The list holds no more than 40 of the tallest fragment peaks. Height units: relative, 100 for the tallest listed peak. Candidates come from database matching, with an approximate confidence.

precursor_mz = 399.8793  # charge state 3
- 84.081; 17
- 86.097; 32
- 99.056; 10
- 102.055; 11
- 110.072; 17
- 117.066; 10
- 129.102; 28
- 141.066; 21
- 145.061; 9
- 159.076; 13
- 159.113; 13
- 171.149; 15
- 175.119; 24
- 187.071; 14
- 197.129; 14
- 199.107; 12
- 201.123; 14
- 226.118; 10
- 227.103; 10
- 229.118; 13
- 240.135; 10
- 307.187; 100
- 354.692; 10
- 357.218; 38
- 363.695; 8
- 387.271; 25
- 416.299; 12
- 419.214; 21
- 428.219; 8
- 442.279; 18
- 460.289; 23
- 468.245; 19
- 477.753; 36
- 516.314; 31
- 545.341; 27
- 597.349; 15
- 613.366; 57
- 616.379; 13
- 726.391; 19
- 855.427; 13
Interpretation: GSVVEEHTLAR
How sure: high, 99%
Mods: none | Intensity explained: 35% | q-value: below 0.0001 | Protein: Isocitrate lyase (RAM_08320, A0A9R0U701) | Position in protein: 39-49 | Protein's organism: Amycolatopsis mediterranei | Measured neutral mass: 1196.616 Da | Stretches of unproven order: G1-S2, T8-A10
Peaks accounted for: 86.097 is Imm-L/I, 102.055 is Imm-E, 110.072 is Imm-H, 117.066 is a2+, 145.061 is b2+, 175.119 is y1+, 226.118 is b3-H2O+, 354.692 is y6-H2O++, 363.695 is y6++, 419.214 is y7-H2O++, 428.219 is y7++, 442.279 is y4-H2O+, 460.289 is y4+, 477.753 is y8++, 597.349 is y5+, 726.391 is y6+, 855.427 is y7+

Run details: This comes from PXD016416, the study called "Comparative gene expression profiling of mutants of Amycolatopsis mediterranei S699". The origin of the sample is Amycolatopsis mediterranei S699. Experimental condition: material: cells. Proteolysis was carried out with trypsin. MS used: Q Exactive.